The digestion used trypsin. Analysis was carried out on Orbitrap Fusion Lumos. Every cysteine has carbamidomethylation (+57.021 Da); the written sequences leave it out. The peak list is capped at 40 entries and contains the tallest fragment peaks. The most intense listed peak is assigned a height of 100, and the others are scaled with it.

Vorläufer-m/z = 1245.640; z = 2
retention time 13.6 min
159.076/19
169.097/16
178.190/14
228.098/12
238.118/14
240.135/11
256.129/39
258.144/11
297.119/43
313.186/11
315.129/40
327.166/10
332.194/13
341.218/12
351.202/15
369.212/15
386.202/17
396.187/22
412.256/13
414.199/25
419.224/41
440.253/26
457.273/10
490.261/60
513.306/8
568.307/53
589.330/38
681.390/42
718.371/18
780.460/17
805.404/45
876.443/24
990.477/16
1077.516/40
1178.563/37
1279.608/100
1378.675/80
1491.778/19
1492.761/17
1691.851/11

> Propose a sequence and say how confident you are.
ASSSVPASLAQLVTTSNASEVASGQK
Probability correct: 99%

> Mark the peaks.
1279.608 y13, 1378.675 y14, 490.261 y5, 568.307 internal-PASLAQ, 805.404 y8, 419.224 y4, 315.129 b4-H2O, 1077.516 y11, 256.129 internal-PAS, 589.330 y6, 1178.563 y12, 440.253 internal-PASLA, 414.199 b5-H2O, 876.443 y9, 159.076 b2, 718.371 y7, 990.477 y10, 169.097 internal-PA, 369.212 internal-PASL, 238.118 internal-PAS-H2O, 332.194 y3, 412.256 internal-AQLV, 341.218 internal-QLV, 228.098 b3-H2O, 258.144 y2-NH3, 313.186 internal-LAQ

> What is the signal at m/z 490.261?
The ion y5 accounts for m/z 490.261: the last 5 residues (ASGQK), charge 1+.

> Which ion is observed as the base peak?
Identity of m/z 1279.608: y13 - the last 13 residues (TTSNASEVASGQK), charge 1+.

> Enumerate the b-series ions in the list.
b2.

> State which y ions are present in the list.
y3, y4, y5, y6, y7, y8, y9, y10, y11, y12, y13 and y14.